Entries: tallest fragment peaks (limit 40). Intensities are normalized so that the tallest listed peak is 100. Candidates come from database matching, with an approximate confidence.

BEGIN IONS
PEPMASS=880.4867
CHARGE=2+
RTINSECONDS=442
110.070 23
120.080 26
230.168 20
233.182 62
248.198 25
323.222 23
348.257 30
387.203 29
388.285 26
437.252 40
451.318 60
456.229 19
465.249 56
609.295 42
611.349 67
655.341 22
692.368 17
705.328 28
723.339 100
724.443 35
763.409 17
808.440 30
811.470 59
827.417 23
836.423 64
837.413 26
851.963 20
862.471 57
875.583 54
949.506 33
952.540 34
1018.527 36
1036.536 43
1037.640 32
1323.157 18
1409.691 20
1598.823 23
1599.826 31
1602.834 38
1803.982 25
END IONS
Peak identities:
- y1, 451.318
- y2, 611.349
- y3, 724.443
- y4, 811.470
- y6, 1037.640
- b1, 465.249
- b3, 609.295
- b4, 723.339
- b5, 836.423
- b6, 949.506
- b7, 1036.536
- b4-H2O, 705.328
- b7-H2O, 1018.527
- a1, 437.252
Sequences that fit:
- [TMTpro]-C[Carbamidomethyl]GSNLLSIC[Carbamidomethyl]K[TMTpro] | 99%
Chemical formula: C62[13C]14H132N16[15N]4O22S2; Theoretical neutral mass: 1758.9618 Da; Precursor mass error: -1.7 ppm; Intensity explained: 48%; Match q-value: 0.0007; From protein: Myelin proteolipid protein (PLP1, P60201); Protein positions: 220-229; Measured neutral mass: 1758.959 Da; Specificity: one end was not made by the enzyme

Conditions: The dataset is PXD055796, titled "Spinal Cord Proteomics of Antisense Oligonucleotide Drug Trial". Organism: Homo sapiens. Sample conditions: run type: fraction series; material: spinal cord tissue; extract: high-pH reversed-phase peptide fraction; fraction: 28. The digesting enzyme was trypsin. Instrument: Orbitrap Astral, HCD.